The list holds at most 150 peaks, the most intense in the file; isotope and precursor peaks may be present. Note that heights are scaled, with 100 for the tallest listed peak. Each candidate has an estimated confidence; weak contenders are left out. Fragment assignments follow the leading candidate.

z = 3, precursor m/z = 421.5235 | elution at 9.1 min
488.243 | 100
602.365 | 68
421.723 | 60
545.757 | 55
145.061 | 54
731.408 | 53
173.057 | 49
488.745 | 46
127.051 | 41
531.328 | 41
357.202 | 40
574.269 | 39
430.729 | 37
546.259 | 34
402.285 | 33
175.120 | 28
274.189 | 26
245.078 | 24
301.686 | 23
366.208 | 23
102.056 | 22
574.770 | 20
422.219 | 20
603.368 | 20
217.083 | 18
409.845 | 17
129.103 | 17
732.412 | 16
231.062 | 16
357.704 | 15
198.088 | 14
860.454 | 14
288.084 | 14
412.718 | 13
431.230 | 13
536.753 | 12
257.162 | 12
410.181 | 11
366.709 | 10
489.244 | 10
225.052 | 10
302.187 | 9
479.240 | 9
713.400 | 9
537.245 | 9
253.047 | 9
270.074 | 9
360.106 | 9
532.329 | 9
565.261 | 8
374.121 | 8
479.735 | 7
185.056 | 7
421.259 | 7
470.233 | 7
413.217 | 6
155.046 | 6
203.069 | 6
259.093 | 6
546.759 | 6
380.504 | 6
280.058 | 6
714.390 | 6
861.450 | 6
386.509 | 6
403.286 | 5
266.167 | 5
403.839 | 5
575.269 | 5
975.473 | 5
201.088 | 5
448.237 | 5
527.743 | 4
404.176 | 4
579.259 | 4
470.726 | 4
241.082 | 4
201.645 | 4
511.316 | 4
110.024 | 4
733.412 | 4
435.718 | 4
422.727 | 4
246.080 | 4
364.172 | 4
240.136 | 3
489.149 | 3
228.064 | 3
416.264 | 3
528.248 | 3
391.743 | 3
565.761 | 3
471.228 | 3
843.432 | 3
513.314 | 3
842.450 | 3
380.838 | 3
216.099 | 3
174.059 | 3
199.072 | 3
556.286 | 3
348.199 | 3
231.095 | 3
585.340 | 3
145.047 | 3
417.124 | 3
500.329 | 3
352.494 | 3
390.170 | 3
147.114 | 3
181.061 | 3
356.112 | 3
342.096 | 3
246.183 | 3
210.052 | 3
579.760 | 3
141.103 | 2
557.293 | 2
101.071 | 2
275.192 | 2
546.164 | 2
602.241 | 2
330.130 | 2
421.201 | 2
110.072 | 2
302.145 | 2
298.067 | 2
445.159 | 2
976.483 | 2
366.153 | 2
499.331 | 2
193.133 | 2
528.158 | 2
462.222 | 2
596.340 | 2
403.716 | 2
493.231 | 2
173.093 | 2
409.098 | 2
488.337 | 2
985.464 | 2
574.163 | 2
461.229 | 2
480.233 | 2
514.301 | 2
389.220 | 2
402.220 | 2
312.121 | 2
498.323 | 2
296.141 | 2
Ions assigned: y(1) (175.120), y(2) (274.189), y(3) (402.285), y(3)(2+) (201.645), y(4) (531.328), y(4)(2+) (266.167), y(5) (602.365), y(5)(2+) (301.686), y(6) (731.408), y(6)(2+) (366.208), y(7) (860.454), y(7)(2+) (430.729), y(8) (975.473), y(8)(2+) (488.243), y(9)(2+) (545.757), y(9)(3+) (364.172), y(10)(2+) (574.269), b(2) (173.057), b(3) (288.084), y(2)-NH3 (257.162), y(3)-NH3(2+) (193.133), y(4)-H2O (513.314), y(4)-NH3 (514.301), y(5)-NH3 (585.340), y(6)-H2O (713.400), y(6)-H2O(2+) (357.202), y(7)-NH3 (843.432), y(8)-H2O(2+) (479.240), y(9)-H2O(2+) (536.753), y(9)-NH3(2+) (537.245), y(10)-H2O(2+) (565.261), b(2)-H2O (155.046), b(3)-H2O (270.074), a(2) (145.061), int. EA-CO (173.093), int. EA (201.088), int. DD-CO (203.069), int. DE-CO (217.083), int. DD (231.062), int. EE-H2O (241.082), int. DE (245.078), int. EE (259.093), int. EEA-H2O (312.121), int. EEA (330.130), int. DDE-H2O (342.096), int. DEE-H2O (356.112), int. DDE (360.106), int. DEE (374.121), int. GDDE (417.124), int. DEEA (445.159), int. DDEE (489.149), imm E (102.056), b(2)+i (174.059), int. DE+i (246.080), y(2)+i (275.192), y(5)(2+)+i (302.187), y(6)-H2O(2+)+i (357.704), y(6)(2+)+i (366.709), y(3)+i (403.286), y(7)(2+)+i (431.230), y(8)(2+)+i (488.745), y(8)(2+)+2i (489.244), y(4)+i (532.329), y(9)(2+)+i (546.259), y(9)(2+)+2i (546.759), y(10)-H2O(2+)+i (565.761), y(10)(2+)+i (574.770), y(10)(2+)+2i (575.269), y(5)+i (603.368), y(6)+i (732.412), y(6)+2i (733.412), y(7)+i (861.450), y(8)+i (976.483)
Candidates: {"DGDDEEAEKVR": "almost certain, 99%"}
Modifications: none
Chemical formula: C49H79N15O24
Monoisotopic mass: 1261.5422 Da
Bonds covered: 10 of 10
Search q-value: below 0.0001

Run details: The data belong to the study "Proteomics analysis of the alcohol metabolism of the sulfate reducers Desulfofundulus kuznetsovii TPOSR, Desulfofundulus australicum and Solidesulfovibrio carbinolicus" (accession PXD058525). The protein sample was treated with trypsin for digestion. Acquisition details: instrument Orbitrap Exploris 480, fragmentation HCD.